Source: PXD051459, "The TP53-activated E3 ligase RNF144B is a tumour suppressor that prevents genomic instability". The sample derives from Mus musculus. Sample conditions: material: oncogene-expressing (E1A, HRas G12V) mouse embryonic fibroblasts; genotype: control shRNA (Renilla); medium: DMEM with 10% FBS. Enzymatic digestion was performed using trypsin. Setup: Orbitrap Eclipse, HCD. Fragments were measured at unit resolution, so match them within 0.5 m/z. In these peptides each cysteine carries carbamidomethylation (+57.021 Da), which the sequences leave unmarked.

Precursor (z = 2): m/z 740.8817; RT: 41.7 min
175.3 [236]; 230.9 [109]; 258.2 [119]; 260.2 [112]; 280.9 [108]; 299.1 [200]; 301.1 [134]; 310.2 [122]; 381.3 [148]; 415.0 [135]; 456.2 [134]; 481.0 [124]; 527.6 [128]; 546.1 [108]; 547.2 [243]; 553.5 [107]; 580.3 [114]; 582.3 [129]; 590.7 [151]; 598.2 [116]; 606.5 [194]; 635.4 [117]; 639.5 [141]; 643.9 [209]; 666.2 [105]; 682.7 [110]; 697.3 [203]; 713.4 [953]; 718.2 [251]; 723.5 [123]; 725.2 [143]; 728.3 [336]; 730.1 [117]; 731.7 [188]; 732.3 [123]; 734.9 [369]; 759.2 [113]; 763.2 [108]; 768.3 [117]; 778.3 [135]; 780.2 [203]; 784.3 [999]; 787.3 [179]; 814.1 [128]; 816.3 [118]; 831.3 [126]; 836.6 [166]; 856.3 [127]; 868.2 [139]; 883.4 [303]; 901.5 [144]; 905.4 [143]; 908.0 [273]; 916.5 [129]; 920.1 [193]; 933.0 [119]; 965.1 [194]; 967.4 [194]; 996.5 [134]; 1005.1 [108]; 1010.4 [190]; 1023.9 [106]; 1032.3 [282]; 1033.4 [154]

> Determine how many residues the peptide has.
Residue count: 15.

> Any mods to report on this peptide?
No modification to report.

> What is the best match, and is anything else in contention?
{"VSGGSPLVAPCPSPR": "99%"}

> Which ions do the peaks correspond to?
301.1 → b(4)
456.2 → y(4)
580.3 → b(7)-18
697.3 → b(8)
713.4 → y(6)
784.3 → y(7)
883.4 → y(8)
996.5 → y(9)